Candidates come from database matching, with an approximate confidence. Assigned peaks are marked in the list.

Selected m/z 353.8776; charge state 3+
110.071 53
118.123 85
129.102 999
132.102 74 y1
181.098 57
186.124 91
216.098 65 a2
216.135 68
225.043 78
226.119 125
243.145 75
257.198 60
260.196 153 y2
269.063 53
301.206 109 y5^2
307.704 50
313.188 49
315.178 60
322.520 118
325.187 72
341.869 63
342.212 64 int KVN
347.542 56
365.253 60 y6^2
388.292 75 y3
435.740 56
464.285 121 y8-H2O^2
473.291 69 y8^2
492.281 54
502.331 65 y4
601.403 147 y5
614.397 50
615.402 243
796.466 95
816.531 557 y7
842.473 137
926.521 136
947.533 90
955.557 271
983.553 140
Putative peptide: NESKVNKKL (confidence 99%)
Formula: C45H82N14O15
Calculated mass: 1058.6084 Da
Mass error: +2.4 ppm
Share of listed intensity explained: 31%
Bonds covered: 8 of 8
Organism: Homo sapiens
Observed mass: 1058.611 Da
Residues whose order the peaks leave open: none

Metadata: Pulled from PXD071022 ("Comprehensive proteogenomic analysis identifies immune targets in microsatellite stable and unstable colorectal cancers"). Taxon: Homo sapiens. Recorded for this sample: material: primary tumor tissue (sigmoid colon); clinical group: colon adenocarcinoma; extract: HLA class I peptides (W6/32 immunoprecipitation). Protease treatment was omitted before the peptides were measured. For these measurements the instrument was Orbitrap Ascend.